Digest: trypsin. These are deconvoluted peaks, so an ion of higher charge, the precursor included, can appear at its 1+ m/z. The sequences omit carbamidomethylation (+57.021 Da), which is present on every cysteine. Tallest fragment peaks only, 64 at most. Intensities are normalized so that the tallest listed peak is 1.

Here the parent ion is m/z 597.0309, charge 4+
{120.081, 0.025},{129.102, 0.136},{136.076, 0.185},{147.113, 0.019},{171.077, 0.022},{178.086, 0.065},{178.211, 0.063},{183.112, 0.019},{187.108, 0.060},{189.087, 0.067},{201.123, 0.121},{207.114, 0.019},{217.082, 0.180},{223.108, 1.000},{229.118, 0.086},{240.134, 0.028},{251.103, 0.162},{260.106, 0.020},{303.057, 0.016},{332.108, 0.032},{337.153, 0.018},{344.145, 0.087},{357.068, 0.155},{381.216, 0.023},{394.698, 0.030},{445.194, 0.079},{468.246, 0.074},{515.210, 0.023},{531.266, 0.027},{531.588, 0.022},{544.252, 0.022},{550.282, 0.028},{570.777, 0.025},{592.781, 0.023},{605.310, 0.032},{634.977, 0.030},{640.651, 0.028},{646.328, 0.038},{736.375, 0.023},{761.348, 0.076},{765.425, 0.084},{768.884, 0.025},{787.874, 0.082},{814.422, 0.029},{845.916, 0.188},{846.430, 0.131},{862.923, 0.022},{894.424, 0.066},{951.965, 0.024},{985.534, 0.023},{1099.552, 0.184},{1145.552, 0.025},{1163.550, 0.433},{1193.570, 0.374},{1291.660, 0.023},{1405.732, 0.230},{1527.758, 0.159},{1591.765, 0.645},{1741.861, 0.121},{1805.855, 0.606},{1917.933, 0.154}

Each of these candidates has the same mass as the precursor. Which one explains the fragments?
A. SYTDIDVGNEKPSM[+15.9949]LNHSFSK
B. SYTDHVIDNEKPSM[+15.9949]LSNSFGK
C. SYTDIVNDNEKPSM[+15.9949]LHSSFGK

Answer: A, SYTDIDVGNEKPSM[+15.9949]LNHSFSK. b and y ions that find a matching peak: 12 for A, 2 for B and 4 for C.

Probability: 0.99
Fragment annotation: 120.081 immonium F, 129.102 y1-H2O, 136.076 immonium Y, 147.113 y1, 189.087 internal-TD-CO, 201.123 internal-DI-CO, 217.082 internal-TD, 223.108 a2, 229.118 internal-DI, 251.103 b2, 344.145 internal-DID, 381.216 y3, 445.194 internal-TDID, 468.246 y4, 531.266 y14^3, 592.781 p-NH3^4, 605.310 y5, 646.328 y11^2, 787.874 y14-NH3^2, 814.422 y7-H2O, 845.916 y15^2, 894.424 y16-H2O^2, 1099.552 y10-CH4SO, 1145.552 y10-H2O, 1163.550 y10, 1291.660 y11, 1527.758 y14-CH4SO, 1591.765 y14, 1741.861 y16-CH4SO, 1805.855 y16